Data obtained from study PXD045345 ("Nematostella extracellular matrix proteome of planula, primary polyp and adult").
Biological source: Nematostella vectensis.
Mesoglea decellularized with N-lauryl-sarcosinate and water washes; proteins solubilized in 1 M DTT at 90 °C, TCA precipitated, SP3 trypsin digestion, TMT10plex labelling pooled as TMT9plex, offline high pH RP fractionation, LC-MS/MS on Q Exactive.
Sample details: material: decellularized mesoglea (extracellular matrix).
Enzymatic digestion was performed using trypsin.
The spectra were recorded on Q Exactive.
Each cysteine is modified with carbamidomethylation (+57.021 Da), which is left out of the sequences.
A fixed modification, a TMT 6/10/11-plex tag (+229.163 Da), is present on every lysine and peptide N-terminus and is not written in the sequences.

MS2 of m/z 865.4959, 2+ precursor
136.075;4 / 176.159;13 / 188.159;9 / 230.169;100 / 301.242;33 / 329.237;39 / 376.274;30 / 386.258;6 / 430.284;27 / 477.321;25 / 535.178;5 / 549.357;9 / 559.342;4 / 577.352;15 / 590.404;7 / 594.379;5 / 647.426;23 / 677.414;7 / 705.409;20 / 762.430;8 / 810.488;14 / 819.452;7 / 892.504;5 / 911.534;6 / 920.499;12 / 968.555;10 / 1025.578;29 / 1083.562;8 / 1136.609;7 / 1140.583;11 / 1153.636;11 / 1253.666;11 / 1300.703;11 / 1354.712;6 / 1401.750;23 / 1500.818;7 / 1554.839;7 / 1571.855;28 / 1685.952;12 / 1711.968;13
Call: VTFQGGTYGLTK (0.99)
Mods: only the fixed ones | Mass error: -2.5 ppm | Share of listed intensity explained: 83% | Bond coverage: 11 of 11 | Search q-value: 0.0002 | Source protein: Uncharacterized protein (NEMVEDRAFT_v1g207295, A7S5X4) | Location: 861-872 | Organism: Nematostella vectensis | Measured neutral mass: 1728.977 Da | Residues whose order the peaks leave open: none
Identified fragments: 136.08 -> Imm-Y, 230.17 -> whole tag, 301.24 -> a1, 329.24 -> b1, 376.27 -> y1, 430.28 -> b2, 477.32 -> y2, 549.36 -> a3, 559.34 -> b3-H2O, 577.35 -> b3, 590.40 -> y3, 647.43 -> y4, 677.41 -> a4, 705.41 -> b4, 762.43 -> b5, 810.49 -> y5, 819.45 -> b6, 892.50 -> a7, 911.53 -> y6, 920.50 -> b7, 968.56 -> y7, 1025.58 -> y8, 1083.56 -> b8, 1136.61 -> y9-NH3, 1140.58 -> b9, 1153.64 -> y9, 1253.67 -> b10, 1300.70 -> y10, 1354.71 -> b11, 1401.75 -> y11